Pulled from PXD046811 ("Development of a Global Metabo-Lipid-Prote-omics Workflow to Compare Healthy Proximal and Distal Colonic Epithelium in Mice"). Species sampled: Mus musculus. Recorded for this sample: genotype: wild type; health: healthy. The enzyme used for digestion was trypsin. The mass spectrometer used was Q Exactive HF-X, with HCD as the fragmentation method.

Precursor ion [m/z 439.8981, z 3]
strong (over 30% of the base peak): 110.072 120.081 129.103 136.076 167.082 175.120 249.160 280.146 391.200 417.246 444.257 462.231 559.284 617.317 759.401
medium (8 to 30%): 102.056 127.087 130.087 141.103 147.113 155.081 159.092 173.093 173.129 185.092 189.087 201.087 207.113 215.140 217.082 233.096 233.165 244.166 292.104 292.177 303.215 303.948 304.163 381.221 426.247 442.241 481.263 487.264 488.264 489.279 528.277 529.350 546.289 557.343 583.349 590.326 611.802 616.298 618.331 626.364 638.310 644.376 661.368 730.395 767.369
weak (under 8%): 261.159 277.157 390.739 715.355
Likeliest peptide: RLSSLSDPASER
Conf.: 99%
Also possible: none found
Modified residues: none
Chemical formula: C53H92N18O21
Calculated mass: 1316.6684 Da
Intensity explained: 30%
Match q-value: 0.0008
Measured neutral mass: 1316.672 Da
Stretches of unproven order: R1-S4, A9-S10
Matched peaks: 102.06 is imm(E), 127.09 is b2-NH3++, 175.12 is y1, 280.15 is y5++, 304.16 is y2, 426.25 is b4-H2O, 444.26 is b4, 462.23 is y4, 529.35 is a5, 557.34 is b5, 559.28 is y5, 626.36 is b6-H2O, 644.38 is b6, 759.40 is b7